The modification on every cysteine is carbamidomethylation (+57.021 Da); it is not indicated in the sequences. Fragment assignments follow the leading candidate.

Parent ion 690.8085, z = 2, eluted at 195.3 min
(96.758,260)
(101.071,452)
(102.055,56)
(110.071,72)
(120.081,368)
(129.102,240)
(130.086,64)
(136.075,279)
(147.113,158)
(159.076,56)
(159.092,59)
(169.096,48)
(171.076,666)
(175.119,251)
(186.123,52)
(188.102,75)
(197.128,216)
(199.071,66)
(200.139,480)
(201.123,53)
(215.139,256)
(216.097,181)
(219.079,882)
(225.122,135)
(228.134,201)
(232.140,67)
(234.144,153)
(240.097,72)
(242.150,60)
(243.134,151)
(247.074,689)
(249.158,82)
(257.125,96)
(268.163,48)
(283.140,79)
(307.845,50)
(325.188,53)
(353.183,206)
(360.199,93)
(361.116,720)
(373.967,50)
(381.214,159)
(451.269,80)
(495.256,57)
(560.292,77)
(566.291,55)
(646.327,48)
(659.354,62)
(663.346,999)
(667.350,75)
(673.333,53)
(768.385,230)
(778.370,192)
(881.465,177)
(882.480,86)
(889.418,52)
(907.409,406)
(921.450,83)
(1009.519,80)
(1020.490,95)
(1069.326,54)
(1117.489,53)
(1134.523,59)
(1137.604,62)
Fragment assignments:
- y1, 147.113
- y2, 234.144
- y3, 381.214
- y4, 495.256
- y5, 566.291
- y6, 663.346
- y7, 778.370
- y8, 907.409
- y9, 1020.490
- y10, 1134.523
- b2, 247.074
- b3, 361.116
- y1-H2O, 129.102
- y1-NH3, 130.086
- y6-NH3, 646.327
- y8-H2O, 889.418
- a2, 219.079
- int PA, 169.096
- int NL-CO, 200.139
- int LE-CO, 215.139
- int LE-H2O, 225.122
- int NL, 228.134
- int LE, 243.134
- int PAN, 283.140
- imm. E, 102.055
- imm. F, 120.081
Peptide call: DMNLEDPANFSK
ID confidence: almost certain
Chemical formula: C58H89N15O22S
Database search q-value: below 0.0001
From protein: Calcium-transporting ATPase (TRIADDRAFT_28963, B3S4L8)
Order not shown by the fragments: D1-M2

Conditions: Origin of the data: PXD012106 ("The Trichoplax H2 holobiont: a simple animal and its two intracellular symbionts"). The sample is from Trichoplax sp. H2. Conditions of this sample: material: whole animals. Proteins were subjected to digestion with trypsin. These are HCD spectra acquired on Q Exactive.